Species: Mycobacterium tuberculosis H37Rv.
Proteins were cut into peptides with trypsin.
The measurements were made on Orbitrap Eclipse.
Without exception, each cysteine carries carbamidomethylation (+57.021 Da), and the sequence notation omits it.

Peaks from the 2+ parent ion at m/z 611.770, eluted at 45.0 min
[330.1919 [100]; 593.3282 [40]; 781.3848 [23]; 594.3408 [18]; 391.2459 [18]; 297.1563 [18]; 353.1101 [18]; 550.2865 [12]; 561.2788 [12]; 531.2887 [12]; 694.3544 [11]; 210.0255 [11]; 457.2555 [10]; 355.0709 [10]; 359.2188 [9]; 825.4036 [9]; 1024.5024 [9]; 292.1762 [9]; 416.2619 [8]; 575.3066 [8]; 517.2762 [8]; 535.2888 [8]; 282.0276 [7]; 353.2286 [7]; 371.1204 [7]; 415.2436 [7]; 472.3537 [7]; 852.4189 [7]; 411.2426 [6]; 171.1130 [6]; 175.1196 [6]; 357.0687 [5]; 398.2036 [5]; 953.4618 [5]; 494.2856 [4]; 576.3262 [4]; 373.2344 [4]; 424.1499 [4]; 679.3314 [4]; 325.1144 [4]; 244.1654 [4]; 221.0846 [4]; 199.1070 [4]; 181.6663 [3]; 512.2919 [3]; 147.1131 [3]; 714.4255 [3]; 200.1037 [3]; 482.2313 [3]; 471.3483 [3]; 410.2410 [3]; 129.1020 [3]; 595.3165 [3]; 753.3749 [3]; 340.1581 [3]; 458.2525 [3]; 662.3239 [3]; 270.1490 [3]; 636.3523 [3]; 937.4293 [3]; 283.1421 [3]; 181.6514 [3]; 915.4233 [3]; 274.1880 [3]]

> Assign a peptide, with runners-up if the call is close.
(-17.03)-QDGSASYDAAVR (99%)

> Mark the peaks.
- 175.1196: y1+
- 274.1880: y2+
- 353.1101: b4-H2O+
- 371.1204: b4+
- 416.2619: y4+
- 424.1499: b5-H2O+
- 531.2887: y5+
- 694.3544: y6+
- 781.3848: y7+
- 852.4189: y8+

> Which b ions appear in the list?
b4.